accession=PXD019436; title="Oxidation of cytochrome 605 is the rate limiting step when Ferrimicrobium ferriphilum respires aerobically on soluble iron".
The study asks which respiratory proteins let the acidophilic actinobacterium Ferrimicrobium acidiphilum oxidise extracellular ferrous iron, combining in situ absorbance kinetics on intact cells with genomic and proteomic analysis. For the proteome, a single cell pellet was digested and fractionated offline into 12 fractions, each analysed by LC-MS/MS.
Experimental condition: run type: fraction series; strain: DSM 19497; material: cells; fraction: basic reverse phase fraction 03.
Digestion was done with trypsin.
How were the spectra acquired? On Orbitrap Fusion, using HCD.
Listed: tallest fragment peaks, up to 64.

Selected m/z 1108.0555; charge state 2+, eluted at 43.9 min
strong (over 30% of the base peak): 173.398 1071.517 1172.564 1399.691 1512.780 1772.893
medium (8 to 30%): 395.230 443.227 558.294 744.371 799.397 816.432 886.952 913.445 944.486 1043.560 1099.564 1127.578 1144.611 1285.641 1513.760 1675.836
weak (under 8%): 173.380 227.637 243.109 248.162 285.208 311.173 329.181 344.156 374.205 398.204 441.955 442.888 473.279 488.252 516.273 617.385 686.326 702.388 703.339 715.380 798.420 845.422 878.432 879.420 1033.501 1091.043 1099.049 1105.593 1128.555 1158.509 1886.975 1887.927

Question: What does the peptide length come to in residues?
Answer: Number of residues: 18.

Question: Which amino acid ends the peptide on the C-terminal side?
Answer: Lysine, symbol K.

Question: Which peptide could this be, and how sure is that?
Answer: VTQNPYLNLTPETWYFTK
Match probability: 99%
Other possibilities: nothing close

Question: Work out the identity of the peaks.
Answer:
- int. QN, 243.109
- y2, 248.162
- b3-H2O, 311.173
- b3, 329.181
- int. TQN, 344.156
- y3, 395.230
- b4, 443.227
- int. NPYL, 488.252
- y4, 558.294
- b6-NH3, 686.326
- int. PYLNLT, 702.388
- b6, 703.339
- y5, 744.371
- b7-H2O, 798.420
- b7-NH3, 799.397
- b7, 816.432
- y6, 845.422
- y14-NH3++, 878.432
- y14++, 886.952
- b8-NH3, 913.445
- b9, 1043.560
- y8, 1071.517
- precursor-H2O++, 1099.049
- b10-NH3, 1127.578
- b10, 1144.611
- y9, 1172.564
- y10, 1285.641
- y11, 1399.691
- y12, 1512.780
- y13, 1675.836
- y14, 1772.893

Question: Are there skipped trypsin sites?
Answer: No site was missed.

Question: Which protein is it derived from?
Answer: Periplasmic oligopeptide-binding protein (oppA, A0A0D8FXN5), residues 609 to 626.

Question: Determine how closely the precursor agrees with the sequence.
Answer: The m/z calculates to 1108.0571, so the error is -1.5 ppm.

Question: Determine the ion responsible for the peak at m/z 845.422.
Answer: m/z 845.422 represents y6, namely the last 6 residues (TWYFTK), charge 1+.